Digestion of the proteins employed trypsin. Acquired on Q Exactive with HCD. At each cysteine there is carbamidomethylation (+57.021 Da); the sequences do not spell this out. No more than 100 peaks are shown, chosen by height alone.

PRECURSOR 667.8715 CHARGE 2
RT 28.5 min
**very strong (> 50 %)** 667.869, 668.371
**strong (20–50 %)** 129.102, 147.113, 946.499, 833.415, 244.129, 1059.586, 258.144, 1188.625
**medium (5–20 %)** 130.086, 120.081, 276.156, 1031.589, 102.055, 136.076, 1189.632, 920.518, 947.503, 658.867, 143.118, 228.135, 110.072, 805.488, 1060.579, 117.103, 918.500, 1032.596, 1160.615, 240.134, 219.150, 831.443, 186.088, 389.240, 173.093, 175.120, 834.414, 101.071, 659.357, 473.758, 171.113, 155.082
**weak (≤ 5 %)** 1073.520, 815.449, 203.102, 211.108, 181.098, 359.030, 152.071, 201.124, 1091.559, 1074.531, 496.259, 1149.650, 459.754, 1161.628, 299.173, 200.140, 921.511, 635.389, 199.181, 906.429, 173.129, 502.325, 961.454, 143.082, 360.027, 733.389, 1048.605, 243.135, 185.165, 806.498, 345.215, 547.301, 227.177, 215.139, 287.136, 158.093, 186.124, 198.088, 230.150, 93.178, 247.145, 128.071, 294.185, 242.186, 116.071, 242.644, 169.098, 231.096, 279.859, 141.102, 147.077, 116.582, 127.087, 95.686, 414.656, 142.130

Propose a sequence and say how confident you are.
- LSYRPSELLEK | near certain, 99%

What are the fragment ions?
precursor 2+ 667.869, precursor 2+ isotope 668.371, y1-H2O 129.102, y1 147.113, b8 946.499, b7 833.415, b9 1059.586, y2-H2O 258.144, b10 1188.625, y1-NH3 130.086, y2 276.156, a9 1031.589, immonium E 102.055, immonium Y 136.076, b10 isotope 1189.632, b8 isotope 947.503, precursor-H2O 2+ 658.867, a8 918.500, a9 isotope 1032.596, y3 389.240, b7 isotope 834.414, precursor-NH3 2+ 659.357, b8 2+ 473.758, y7 815.449, b2 201.124, a2 173.129, y4 502.325

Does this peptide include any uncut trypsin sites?
It has none.

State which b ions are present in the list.
b2, b7, b8, b9 and b10.

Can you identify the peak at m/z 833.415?
That's b7 at m/z 833.415, in other words the first 7 residues (LSYRPSE), charge 1+.